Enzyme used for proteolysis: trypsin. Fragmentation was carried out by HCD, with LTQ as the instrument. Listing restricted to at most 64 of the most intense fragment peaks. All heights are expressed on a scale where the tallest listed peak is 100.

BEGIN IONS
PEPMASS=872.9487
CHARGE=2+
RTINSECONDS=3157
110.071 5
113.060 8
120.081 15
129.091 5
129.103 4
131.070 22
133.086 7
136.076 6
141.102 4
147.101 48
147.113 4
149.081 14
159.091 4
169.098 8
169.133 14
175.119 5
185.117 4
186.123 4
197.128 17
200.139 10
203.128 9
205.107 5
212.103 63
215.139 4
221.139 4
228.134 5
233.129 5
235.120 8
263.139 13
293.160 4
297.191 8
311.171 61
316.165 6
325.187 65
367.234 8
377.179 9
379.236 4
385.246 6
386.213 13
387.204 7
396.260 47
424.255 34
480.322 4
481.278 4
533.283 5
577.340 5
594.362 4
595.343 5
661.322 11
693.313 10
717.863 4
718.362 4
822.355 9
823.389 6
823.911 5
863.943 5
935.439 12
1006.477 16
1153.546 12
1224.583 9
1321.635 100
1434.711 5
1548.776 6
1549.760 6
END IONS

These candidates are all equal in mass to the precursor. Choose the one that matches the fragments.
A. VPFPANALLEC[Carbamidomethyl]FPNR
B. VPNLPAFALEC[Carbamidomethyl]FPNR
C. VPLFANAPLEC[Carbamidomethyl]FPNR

Which one? B, VPNLPAFALEC[Carbamidomethyl]FPNR. Count the b and y ions that match: 8 for A, 16 for B and 8 for C.

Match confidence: 99%
Assignments:
120.081,F immonium
141.102,int. PA-CO
169.098,int. PA
169.133,a2
175.119,y1
197.128,b2
200.139,int. NL-CO
212.103,int. PN
228.134,int. NL
293.160,b3-H2O
311.171,b3
316.165,int. PAF
325.187,int. PNL
386.213,y3
387.204,int. PAFA
396.260,a4
424.255,b4
533.283,y4
661.322,y11++
693.313,y5
717.863,y12++
718.362,y12++ 13C
822.355,y6
863.943,parent-H2O++
935.439,y7
1006.477,y8
1153.546,y9
1224.583,y10
1321.635,y11
1434.711,y12